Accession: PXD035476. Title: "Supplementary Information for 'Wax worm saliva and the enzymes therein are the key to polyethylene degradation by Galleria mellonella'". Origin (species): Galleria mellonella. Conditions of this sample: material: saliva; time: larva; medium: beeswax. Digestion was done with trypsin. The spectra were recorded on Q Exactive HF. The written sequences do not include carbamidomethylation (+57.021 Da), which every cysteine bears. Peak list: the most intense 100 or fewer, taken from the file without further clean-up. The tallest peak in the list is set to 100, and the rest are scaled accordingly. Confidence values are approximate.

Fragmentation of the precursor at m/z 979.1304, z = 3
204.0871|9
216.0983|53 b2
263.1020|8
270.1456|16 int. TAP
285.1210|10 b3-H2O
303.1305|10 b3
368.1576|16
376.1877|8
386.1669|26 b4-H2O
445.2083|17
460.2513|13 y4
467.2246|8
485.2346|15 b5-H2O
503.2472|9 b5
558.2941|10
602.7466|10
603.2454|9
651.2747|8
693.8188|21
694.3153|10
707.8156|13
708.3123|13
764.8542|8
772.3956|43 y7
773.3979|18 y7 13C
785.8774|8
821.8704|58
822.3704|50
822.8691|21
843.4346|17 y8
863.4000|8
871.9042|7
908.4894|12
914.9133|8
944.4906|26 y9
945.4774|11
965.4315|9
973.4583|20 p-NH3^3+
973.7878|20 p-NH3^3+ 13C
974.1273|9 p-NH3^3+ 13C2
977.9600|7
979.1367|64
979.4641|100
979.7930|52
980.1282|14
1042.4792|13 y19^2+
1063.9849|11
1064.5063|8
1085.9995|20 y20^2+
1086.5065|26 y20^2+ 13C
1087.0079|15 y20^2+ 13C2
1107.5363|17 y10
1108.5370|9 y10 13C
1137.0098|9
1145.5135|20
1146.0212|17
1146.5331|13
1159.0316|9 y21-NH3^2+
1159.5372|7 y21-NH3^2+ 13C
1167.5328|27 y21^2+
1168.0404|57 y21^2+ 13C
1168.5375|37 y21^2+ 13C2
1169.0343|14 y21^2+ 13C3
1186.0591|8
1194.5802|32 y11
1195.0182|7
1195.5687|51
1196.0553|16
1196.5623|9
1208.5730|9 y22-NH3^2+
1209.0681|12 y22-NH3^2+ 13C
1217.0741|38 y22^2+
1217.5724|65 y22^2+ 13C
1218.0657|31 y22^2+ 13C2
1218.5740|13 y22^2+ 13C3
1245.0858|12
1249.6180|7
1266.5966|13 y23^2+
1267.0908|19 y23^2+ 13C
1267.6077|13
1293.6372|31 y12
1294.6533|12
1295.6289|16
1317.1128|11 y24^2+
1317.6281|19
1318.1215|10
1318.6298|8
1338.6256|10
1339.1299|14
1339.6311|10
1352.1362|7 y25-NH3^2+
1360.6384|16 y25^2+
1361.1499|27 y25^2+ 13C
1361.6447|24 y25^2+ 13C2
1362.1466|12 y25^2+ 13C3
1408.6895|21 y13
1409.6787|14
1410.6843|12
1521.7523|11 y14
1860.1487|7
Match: SQSTVVYSEANPLIDVSYTAPNTPTSR with a calcium ion in place of two protons (+37.947 Da); the site is not settled
Assignment confidence: high